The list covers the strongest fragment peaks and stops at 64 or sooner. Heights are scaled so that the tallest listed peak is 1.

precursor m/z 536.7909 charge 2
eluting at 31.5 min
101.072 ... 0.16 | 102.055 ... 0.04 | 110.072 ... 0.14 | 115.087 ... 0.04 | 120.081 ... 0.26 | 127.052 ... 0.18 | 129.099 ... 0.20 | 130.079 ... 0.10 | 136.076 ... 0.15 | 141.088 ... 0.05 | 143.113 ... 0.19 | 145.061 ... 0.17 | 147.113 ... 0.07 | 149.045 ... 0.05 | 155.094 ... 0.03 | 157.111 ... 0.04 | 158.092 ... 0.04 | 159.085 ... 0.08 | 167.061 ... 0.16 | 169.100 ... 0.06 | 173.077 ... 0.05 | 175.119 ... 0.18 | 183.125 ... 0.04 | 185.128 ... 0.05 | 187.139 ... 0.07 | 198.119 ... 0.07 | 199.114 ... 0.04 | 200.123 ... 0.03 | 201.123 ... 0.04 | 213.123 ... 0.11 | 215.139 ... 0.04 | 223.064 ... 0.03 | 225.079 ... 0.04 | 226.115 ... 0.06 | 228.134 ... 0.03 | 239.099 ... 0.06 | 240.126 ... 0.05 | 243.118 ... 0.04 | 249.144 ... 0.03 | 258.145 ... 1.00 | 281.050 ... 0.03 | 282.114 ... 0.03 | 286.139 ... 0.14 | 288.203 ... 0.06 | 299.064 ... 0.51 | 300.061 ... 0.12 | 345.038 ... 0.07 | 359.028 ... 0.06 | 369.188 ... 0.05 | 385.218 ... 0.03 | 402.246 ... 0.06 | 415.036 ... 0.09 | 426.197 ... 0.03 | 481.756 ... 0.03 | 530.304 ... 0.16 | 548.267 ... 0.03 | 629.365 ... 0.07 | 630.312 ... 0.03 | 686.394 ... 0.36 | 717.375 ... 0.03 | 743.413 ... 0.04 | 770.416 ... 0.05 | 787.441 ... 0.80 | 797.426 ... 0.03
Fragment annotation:
101.072 → imm Q
145.061 → a1
158.092 → y1-NH3
175.119 → y1
215.139 → int LT
228.134 → int VQ
258.145 → a2
286.139 → b2
288.203 → y2
385.218 → y3-NH3
402.246 → y3
426.197 → b4-H2O
530.304 → y4
686.394 → y6
770.416 → y7-NH3
787.441 → y7
Best candidate: (cam)-DLTGVQNLR (prob. 60%) or D(cam)LTGVQNLR (prob. 10%) or none of these (prob. 30%)
The peaks do not settle the modification site.

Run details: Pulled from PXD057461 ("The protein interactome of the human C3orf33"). The biological source of the sample is Homo sapiens. Sample details: strain: U2OS; material: cells; genotype: stable expression of 3xFlag-tagged C3orf33; treatment: anti-Flag affinity purification; medium: DMEM high glucose with 10% FBS; extract: anti-Flag bead eluate (3xFlag peptide competition). Enzyme used for proteolysis: trypsin. Recorded on Q Exactive.